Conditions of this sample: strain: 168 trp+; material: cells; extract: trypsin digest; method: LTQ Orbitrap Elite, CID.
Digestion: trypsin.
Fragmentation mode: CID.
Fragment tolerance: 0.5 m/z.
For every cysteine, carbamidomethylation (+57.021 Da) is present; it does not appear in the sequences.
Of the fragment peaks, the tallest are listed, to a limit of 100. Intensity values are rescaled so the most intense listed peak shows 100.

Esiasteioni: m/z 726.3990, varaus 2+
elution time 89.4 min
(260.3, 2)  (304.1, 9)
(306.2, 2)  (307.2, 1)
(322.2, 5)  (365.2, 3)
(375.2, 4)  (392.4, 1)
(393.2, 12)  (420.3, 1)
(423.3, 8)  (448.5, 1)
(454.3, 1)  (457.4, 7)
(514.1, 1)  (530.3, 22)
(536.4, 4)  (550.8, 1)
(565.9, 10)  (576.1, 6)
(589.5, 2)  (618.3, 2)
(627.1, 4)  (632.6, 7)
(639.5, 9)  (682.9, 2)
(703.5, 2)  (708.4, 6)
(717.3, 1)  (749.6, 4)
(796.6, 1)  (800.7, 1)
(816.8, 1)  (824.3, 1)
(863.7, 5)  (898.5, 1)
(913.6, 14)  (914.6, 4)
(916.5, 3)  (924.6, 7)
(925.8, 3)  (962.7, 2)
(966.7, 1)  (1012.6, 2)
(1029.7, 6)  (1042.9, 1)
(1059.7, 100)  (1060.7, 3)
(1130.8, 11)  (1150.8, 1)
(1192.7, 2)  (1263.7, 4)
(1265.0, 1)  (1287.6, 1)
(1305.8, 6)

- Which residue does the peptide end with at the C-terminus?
  Lysine (K).

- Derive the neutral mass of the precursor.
  Subtract 1.00728 from the m/z and multiply the result by 2: 1450.783 Da.

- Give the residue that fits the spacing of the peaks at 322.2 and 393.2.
  Difference 71.0, in line with alanine (A) (residue mass 71.0).

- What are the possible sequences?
  SSFAPVNNVIYIK - near certain

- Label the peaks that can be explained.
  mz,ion
260.3,y2
304.1,b3-H2O
322.2,b3
365.2,a4
375.2,b4-H2O
393.2,b4
423.3,y3
530.3,y9 2+
536.4,y4
565.9,y10 2+
589.5,b6
639.5,y11 2+
682.9,y12 2+
749.6,y6
898.5,b9-H2O
916.5,b9
1012.6,b10-NH3
1029.7,b10
1059.7,y9
1060.7,y9 M+1
1130.8,y10
1192.7,b11
1305.8,b12

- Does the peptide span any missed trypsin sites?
  None present.

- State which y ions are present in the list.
  y2, y3, y4, y6, y9, y10, y11 and y12.

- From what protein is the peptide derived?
  Putative phosphoesterase YjcG (yjcG, O31629), residues 73 to 85.

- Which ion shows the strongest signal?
  m/z 1059.7 is y9: the last 9 residues (PVNNVIYIK), charge 1+.